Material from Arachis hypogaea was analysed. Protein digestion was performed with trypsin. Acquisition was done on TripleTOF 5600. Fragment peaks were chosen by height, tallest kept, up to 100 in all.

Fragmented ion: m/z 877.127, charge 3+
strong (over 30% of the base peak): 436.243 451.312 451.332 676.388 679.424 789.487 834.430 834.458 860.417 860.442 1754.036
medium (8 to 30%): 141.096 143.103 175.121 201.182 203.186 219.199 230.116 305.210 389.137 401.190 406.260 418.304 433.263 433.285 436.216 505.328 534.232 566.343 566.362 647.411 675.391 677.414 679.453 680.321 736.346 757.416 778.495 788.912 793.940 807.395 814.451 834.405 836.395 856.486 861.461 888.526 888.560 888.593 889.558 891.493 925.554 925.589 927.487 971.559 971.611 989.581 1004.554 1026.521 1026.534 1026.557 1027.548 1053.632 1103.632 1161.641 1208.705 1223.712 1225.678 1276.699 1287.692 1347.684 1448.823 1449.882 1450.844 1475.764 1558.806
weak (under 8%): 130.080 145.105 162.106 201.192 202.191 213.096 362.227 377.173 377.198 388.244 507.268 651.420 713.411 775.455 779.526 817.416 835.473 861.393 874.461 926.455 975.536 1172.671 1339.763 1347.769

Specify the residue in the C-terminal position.
Lysine (K).

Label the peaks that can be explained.
y1 451.312; y2 566.343; y3 679.424; y4 778.495; y5 925.554; y6 1053.632; y9++ 677.414; b1 406.260; b2 505.328; b4 676.388; b5 789.487; b6 888.560; b7 989.581; b9 1161.641; b10 1276.699; b11 1347.684; b12 1475.764; b7-H2O 971.559; b13-H2O 1558.806; intact tag 305.210

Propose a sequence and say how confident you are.
1. (itraq8)-TVGNIVTGDDAQTQFVIDK(itraq8) - 99%

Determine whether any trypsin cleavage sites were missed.
No.

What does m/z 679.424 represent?
The ion observed at m/z 679.424 is y3. It represents the last 3 residues (IDK), charge 1+.

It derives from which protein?
Importin subunit alpha (Ahy_B06g080925, A0A444YJK2), residues 315 to 333; number of other genes with the same peptide: 1.